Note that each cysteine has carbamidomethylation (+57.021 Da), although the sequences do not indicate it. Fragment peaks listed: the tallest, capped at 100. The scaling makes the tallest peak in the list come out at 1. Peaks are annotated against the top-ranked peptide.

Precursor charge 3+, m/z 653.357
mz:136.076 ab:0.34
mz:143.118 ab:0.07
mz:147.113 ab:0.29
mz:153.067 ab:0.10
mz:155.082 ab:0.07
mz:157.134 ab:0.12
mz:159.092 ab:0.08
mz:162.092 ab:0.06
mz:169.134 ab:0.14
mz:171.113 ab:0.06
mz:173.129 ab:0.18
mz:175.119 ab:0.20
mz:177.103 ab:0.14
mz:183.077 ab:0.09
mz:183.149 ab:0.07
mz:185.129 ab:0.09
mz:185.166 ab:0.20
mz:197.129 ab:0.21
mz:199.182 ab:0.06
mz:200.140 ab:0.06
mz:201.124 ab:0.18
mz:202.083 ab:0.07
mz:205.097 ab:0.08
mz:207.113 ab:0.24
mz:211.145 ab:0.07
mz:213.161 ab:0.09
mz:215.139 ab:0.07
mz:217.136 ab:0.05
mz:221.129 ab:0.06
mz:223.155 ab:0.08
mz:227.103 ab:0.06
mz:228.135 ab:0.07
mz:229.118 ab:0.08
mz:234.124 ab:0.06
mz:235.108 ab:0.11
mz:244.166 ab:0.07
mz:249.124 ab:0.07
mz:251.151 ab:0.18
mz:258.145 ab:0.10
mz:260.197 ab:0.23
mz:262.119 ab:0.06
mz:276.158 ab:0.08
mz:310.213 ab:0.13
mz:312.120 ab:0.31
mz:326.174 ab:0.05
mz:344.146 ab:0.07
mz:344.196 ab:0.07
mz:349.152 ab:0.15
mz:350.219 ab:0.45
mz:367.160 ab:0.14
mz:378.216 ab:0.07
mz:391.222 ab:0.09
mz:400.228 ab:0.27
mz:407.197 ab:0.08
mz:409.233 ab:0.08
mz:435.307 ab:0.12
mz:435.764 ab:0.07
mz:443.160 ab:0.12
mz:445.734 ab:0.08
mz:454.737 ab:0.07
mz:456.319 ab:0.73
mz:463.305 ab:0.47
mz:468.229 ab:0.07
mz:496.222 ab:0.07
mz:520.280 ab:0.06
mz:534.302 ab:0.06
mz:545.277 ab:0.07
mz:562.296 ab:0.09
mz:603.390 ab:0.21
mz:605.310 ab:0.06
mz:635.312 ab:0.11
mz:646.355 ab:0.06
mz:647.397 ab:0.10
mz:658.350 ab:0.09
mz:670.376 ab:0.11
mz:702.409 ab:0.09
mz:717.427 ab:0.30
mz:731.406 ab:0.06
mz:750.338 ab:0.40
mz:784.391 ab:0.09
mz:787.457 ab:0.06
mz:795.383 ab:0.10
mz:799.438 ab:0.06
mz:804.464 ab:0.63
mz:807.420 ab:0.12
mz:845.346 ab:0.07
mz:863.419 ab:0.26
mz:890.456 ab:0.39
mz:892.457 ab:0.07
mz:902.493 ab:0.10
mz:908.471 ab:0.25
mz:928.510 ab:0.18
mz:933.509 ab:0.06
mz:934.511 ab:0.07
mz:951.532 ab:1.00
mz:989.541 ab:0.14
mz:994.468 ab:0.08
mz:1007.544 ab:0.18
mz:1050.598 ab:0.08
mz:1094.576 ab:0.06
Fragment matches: 951.532 (y8), 456.319 (y4), 804.464 (y7), 463.305 (b4), 350.219 (b3), 890.456 (b8-18), 717.427 (y6), 147.113 (y1), 908.471 (b8), 207.113 (FS-28 internal), 260.197 (y2), 197.129 (PV internal), 603.390 (y5), 185.166 (a2), 173.129 (TV-28 internal), 1007.544 (b9), 251.151 (HL internal), 201.124 (TV internal), 349.152 (FSN internal), 169.134 (PV-28 internal), 310.213 (PVI internal), 807.420 (b7), 435.307 (a4), 235.108 (FS internal), 647.397 (b6), 213.161 (b2), 445.734 (b8-18^2+), 223.155 (HL-28 internal), 1050.598 (y9), 344.196 (FPV internal), 211.145 (LP internal), 454.737 (b8^2+), 202.083 (SN internal), 496.222 (FSNF internal), 183.149 (LP-28 internal), 934.511 (y8-17), 234.124 (NF-28 internal), 262.119 (NF internal)
Best match: LVHLPSCTVFSNFPVIK 0.99
Modified residues: only the fixed ones; Chemical formula: C92H144N22O23S; Backbone bonds with an ion: 13 of 16; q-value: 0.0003; Protein match: U3 small nucleolar RNA-associated protein 18 homolog (UTP18, Q9Y5J1); Stretches of unproven order: L1-V2, P5-S6, P14-V15

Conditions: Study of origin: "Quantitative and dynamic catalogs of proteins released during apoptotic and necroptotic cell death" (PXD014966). The sample material stems from Homo sapiens. The sample: time: 7 h; method: label-free. For digestion, trypsin was used. Which fragmentation method? HCD.